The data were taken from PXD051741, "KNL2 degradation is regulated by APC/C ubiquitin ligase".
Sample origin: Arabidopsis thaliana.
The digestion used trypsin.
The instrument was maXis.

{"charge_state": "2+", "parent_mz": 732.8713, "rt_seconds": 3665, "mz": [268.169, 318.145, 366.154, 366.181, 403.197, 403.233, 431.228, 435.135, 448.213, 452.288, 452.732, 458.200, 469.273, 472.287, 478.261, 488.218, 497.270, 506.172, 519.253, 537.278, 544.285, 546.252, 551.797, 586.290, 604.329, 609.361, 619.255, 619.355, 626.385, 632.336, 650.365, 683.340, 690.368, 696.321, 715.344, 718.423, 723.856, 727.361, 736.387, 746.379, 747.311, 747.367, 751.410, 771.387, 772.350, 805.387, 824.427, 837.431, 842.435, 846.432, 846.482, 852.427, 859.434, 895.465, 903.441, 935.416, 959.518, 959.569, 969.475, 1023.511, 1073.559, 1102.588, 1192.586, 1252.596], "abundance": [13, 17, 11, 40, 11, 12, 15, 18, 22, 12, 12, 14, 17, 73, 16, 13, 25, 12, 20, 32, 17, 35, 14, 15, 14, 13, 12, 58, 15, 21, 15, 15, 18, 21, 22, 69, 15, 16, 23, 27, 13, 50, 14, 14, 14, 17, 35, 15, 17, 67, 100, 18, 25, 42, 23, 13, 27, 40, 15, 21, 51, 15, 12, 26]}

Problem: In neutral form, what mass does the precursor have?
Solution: 1463.728 Da. Working: subtract the proton mass 1.00728 from the m/z, then multiply by 2.

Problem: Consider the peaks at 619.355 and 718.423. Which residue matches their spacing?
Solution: With a residue mass of 99.068, valine (V) matches the gap of 99.068.

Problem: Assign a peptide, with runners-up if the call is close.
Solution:
1. MGMDALQVFPISR [99%]

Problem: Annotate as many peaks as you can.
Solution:
y4: 472.287
y5: 619.355
y6: 718.423
y7: 846.482
y8: 959.569
b4: 435.135
b5: 506.172
b6: 619.255
b7: 747.311

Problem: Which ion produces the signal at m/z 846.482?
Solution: For m/z 846.482, the assignment is y7: the last 7 residues (QVFPISR), charge 1+.